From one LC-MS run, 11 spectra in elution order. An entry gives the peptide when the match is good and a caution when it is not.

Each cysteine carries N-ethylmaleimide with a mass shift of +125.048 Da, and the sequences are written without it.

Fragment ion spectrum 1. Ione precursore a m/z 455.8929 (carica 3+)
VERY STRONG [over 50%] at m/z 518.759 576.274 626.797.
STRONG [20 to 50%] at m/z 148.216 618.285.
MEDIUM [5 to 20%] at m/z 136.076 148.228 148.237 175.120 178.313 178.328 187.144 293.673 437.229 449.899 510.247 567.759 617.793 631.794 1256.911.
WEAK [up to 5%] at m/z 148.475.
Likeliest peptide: LTDYYQNHRR [95%]
Error: -1.2 ppm; Intensity explained: 79%
Peak assignments:
175.120  y1
437.229  y6^2+
518.759  y7^2+
576.274  y8^2+
626.797  y9^2+
510.247  y7-NH3^2+
567.759  y8-NH3^2+
617.793  y9-H2O^2+
618.285  y9-NH3^2+
187.144  a2
136.076  imm Y

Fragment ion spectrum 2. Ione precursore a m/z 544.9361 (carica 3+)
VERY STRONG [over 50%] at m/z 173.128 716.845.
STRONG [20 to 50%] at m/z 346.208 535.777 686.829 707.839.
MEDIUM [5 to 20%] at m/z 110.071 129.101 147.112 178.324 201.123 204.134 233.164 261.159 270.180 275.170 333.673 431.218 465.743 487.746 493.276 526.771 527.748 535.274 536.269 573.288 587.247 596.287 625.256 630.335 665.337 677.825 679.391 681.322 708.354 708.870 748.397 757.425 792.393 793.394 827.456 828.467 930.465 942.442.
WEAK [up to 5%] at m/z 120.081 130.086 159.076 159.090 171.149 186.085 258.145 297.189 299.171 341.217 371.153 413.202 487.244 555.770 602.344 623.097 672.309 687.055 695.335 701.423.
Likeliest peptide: no reliable match

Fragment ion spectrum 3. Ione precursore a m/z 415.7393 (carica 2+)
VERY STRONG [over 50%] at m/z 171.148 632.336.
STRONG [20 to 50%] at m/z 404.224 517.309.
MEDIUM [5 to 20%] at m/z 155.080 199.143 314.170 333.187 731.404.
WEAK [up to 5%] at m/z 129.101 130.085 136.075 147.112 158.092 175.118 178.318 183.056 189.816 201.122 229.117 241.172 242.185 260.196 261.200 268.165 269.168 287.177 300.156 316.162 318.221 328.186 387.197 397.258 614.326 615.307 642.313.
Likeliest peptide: VVDLAGTR [98%]
Error: -2.1 ppm; Intensity explained: 86%
Peak assignments:
175.118  y1
333.187  y3
404.224  y4
517.309  y5
632.336  y6
731.404  y7
199.143  b2
314.170  b3
158.092  y1-NH3
316.162  y3-NH3
387.197  y4-NH3
614.326  y6-H2O
615.307  y6-NH3
171.148  a2
201.122  int. DL-CO
229.117  int. DL
300.156  int. DLA
328.186  int. VDL

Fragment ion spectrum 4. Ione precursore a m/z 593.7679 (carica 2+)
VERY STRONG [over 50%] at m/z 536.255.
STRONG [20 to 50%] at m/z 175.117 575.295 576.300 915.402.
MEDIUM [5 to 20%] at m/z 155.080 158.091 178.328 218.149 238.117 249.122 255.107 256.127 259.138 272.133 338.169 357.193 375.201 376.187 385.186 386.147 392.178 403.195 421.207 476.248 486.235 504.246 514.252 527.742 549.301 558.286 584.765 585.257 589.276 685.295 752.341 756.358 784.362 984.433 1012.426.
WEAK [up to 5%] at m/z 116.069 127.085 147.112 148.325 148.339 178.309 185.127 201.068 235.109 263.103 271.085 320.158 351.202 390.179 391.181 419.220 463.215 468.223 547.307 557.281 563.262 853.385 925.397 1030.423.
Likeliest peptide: DRYYSVCR [98%]
Error: -2.1 ppm; Intensity explained: 44%
Peak assignments:
175.117  y1
589.276  y4
752.341  y5
915.402  y6
536.255  y7^2+
272.133  b2
685.295  b5
784.362  b6
1012.426  b7
158.091  y1-NH3
386.147  y2-NH3
527.742  y7-NH3^2+
255.107  b2-NH3
584.765  precursor-H2O^2+
585.257  precursor-NH3^2+

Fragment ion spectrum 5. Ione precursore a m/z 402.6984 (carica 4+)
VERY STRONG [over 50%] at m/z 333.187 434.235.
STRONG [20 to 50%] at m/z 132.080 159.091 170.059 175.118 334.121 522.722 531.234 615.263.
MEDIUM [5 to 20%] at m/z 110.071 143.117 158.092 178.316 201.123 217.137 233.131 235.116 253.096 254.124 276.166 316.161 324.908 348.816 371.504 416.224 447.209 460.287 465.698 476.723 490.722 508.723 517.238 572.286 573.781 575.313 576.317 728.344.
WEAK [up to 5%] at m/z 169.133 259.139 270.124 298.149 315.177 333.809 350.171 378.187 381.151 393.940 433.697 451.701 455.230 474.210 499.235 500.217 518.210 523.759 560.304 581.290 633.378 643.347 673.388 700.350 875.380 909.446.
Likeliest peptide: WM[Oxidation]IPHHENLTGTR [99%]
Error: -1.8 ppm; Intensity explained: 59%
Peak assignments:
175.118  y1
276.166  y2
333.187  y3
434.235  y4
581.290  y10^2+
334.121  b2
447.209  b3
474.210  b7^2+
531.234  b8^2+
158.092  y1-NH3
259.139  y2-NH3
315.177  y3-H2O
316.161  y3-NH3
416.224  y4-H2O
643.347  y6-H2O
909.446  y8-H2O
455.230  y8-H2O^2+
523.759  y9-H2O^2+
572.286  y10-H2O^2+
270.124  b2-CH4SO
522.722  b8-NH3^2+
235.116  int. PH
381.151  int. HEN
518.210  int. HHEN
615.263  int. PHHEN
728.344  int. PHHENL
110.071  imm H
159.091  imm W

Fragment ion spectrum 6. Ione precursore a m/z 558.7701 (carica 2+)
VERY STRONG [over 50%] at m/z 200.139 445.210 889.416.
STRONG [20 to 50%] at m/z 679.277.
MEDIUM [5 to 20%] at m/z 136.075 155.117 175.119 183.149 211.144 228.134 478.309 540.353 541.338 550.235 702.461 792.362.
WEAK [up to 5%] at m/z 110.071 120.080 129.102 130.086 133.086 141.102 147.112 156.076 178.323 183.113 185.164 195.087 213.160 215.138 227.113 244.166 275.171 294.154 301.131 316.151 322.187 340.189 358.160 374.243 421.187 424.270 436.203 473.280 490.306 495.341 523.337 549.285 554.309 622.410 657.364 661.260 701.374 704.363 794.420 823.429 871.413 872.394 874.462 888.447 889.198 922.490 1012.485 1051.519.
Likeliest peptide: NIPLEEMDR [95%]
Error: -2.2 ppm; Intensity explained: 69%
Peak assignments:
175.119  y1
421.187  y3
550.235  y4
679.277  y5
792.362  y6
889.416  y7
445.210  y7^2+
228.134  b2
661.260  y5-H2O
871.413  y7-H2O
872.394  y7-NH3
436.203  y7-H2O^2+
200.139  a2
183.149  int. IP-CO
211.144  int. IP
340.189  int. PLE

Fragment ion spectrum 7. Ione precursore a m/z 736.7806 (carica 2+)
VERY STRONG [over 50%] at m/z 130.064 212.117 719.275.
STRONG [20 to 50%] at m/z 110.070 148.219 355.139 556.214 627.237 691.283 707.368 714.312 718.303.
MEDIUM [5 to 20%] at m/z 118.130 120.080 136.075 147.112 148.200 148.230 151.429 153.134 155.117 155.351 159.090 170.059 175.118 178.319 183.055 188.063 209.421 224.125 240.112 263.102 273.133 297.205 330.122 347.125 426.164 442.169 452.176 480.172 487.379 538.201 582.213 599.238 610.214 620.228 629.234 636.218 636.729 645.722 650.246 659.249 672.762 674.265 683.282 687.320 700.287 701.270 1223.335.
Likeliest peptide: none found

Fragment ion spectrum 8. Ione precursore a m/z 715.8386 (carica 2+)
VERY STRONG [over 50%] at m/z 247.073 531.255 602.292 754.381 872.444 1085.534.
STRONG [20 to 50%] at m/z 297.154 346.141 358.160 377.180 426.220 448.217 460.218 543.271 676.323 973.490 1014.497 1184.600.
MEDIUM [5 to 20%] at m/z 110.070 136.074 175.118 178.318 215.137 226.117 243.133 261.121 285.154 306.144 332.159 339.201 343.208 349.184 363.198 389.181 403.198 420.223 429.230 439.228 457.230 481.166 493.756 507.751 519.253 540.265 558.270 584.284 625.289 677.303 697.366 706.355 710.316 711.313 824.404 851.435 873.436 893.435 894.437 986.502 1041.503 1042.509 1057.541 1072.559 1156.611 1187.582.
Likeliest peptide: unidentified

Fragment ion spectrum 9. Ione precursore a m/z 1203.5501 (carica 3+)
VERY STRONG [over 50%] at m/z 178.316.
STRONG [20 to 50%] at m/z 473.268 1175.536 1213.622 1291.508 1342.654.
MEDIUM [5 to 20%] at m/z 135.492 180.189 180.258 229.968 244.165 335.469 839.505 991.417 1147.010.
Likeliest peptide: GRPDSGEYEALSQSMSGSGGVDVEGGEMGPVLTQPK [60%]; something else [40%]
Peak assignments:
244.165  y2
473.268  y4
839.505  y8
1213.622  y12
1342.654  y13
991.417  b9
1175.536  b11

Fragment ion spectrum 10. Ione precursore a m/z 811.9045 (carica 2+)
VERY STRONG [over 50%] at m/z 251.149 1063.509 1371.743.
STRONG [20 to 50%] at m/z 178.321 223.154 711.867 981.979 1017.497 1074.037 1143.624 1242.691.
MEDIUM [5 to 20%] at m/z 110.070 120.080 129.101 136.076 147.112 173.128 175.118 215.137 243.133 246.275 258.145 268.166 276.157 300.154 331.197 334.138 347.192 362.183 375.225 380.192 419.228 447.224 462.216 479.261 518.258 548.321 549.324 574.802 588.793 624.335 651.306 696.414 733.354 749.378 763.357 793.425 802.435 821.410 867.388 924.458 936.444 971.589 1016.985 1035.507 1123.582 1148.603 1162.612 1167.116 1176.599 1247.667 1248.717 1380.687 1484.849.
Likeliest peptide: LEGFLPVEGDEVYR [70%]; something else [30%]
Peak assignments:
175.118  y1
867.388  y7
1063.509  y9
1176.599  y10
588.793  y10^2+
1380.687  y12
243.133  b2
300.154  b3
447.224  b4
215.137  a2
419.228  a4
120.080  imm F
136.076  imm Y

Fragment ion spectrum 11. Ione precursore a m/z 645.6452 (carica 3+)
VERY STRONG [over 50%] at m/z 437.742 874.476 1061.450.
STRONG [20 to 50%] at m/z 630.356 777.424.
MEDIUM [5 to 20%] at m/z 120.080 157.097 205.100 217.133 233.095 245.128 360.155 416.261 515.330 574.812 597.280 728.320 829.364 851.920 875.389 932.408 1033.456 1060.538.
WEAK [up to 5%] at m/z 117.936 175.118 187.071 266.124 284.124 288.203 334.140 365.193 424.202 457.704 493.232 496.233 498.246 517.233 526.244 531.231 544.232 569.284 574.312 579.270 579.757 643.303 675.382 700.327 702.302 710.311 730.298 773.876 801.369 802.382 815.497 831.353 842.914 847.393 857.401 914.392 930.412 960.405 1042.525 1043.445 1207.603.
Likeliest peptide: TMVGHAMFGEPFDVQLR [99%]
Error: -2.1 ppm; Intensity explained: 90%
Peak assignments:
175.118  y1
288.203  y2
416.261  y3
515.330  y4
630.356  y5
777.424  y6
874.476  y7
437.742  y7^2+
1060.538  y9
1207.603  y10
773.876  y13^2+
802.382  y14^2+
851.920  y15^2+
233.095  b2
526.244  b5
597.280  b6
728.320  b7
875.389  b8
932.408  b9
1061.450  b10
531.231  b10^2+
579.757  b11^2+
1042.525  y9-H2O
842.914  y15-H2O^2+
579.270  b6-H2O
710.311  b7-H2O
914.392  b9-H2O
457.704  b9-H2O^2+
1043.445  b10-H2O
205.100  a2
498.246  a5
569.284  a6
700.327  a7
847.393  a8
1033.456  a10
157.097  int. VG
187.071  int. GE
217.133  int. PF-CO
245.128  int. PF
266.124  int. GHA
284.124  int. GEP
334.140  int. FGE
360.155  int. PFD
365.193  int. VGHA
120.080  imm F

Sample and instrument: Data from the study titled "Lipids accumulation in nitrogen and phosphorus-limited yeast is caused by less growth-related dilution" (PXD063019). Species in the dataset: Yarrowia lipolytica and Rhodotorula toruloides. Recorded for this sample: strain: IFO0880; material: cells; method: label-free data-dependent acquisition, Orbitrap Fusion Lumos. For digestion, trypsin was used. MS/MS fragmentation: HCD.